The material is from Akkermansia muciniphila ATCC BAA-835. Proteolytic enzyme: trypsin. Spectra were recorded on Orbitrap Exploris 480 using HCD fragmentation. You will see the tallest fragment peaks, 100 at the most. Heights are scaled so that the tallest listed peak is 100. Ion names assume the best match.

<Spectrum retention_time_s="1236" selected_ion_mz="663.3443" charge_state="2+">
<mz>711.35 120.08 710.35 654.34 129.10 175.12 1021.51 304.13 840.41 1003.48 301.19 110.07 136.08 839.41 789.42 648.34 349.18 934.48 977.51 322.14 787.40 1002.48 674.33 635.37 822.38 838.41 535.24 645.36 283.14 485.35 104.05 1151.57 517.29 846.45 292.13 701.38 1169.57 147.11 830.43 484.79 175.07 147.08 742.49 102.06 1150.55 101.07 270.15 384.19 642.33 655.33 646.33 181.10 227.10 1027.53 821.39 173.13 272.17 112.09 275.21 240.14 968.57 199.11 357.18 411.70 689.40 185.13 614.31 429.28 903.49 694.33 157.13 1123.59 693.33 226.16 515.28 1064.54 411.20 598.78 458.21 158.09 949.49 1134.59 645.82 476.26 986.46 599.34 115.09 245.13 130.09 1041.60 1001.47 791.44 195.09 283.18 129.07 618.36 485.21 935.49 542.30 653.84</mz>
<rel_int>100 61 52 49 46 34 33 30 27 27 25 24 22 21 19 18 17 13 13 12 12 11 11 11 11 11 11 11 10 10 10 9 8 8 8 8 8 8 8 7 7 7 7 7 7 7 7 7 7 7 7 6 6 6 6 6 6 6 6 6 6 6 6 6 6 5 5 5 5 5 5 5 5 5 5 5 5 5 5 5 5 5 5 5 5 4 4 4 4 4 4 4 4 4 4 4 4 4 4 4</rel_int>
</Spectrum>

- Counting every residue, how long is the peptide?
  12 residues long.

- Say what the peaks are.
  immonium E = 102.06, immonium R-NH3 = 112.09, immonium F = 120.08, a2 = 147.08, y1-NH3 = 158.09, b2 = 175.07, y1 = 175.12, y2-NH3 = 245.13, b3-H2O = 270.15, y3 = 349.18, b4-H2O = 357.18, y8²⁺ = 476.26, y5 = 535.24, precursor-H2O²⁺ = 654.34, y6-NH3 = 674.33, y7-NH3 = 787.40, b7 = 791.44, y8-NH3 = 934.48, b9 = 977.51, y9-NH3 = 1021.51, b10 = 1064.54, y10-NH3 = 1134.59, b11 = 1151.57

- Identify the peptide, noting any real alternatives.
  SSISFLRGESSR, probability 0.99
Apparently also in the isolation window: SSFYQPSTSYR, charge 2, m/z 661.80; its peaks: b3 = 322.14, b4 = 485.21, y6 = 710.35, y7 = 838.41, y8 = 1001.47